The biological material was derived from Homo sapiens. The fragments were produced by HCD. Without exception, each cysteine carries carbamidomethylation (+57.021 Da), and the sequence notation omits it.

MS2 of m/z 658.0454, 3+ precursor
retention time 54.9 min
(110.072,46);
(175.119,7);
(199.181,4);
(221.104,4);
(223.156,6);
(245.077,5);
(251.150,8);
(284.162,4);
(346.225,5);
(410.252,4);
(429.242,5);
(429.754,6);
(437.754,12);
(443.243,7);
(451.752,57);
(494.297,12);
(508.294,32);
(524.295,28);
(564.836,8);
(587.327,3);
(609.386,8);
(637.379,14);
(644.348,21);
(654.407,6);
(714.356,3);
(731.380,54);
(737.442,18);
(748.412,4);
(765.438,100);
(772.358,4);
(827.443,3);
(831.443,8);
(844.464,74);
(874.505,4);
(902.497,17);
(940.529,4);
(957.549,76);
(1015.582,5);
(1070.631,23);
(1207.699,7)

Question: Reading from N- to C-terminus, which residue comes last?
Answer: R, that is, arginine.

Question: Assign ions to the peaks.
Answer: y1 = 175.12; y5 = 587.33; y6 = 644.35; y7 = 731.38; y8 = 844.46; y9 = 957.55; y10 = 1070.63; y11 = 1207.70; b4 = 410.25; b5 = 524.30; b6 = 637.38; b7 = 765.44; b8 = 902.50; b8^2 = 451.75; b9 = 1015.58; b9^2 = 508.29; b10^2 = 564.84; y7-NH3 = 714.36; y8-NH3 = 827.44; y9-NH3 = 940.53; b7-NH3 = 748.41; b8-NH3^2 = 443.24; a6 = 609.39; a7 = 737.44; a8 = 874.51; int. HL-CO = 223.16; int. HL = 251.15; imm. H = 110.07

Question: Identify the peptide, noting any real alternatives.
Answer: RGPVNLQHLILSGNQLGR (0.99)

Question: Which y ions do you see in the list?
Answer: y1, y5, y6, y7, y8, y9, y10 and y11.

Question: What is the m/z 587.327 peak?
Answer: The peak at m/z 587.327 belongs to y5, i.e. the last 5 residues (NQLGR), charge 1+.

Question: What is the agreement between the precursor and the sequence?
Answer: The expected m/z is 658.0448, making the error +0.9 ppm.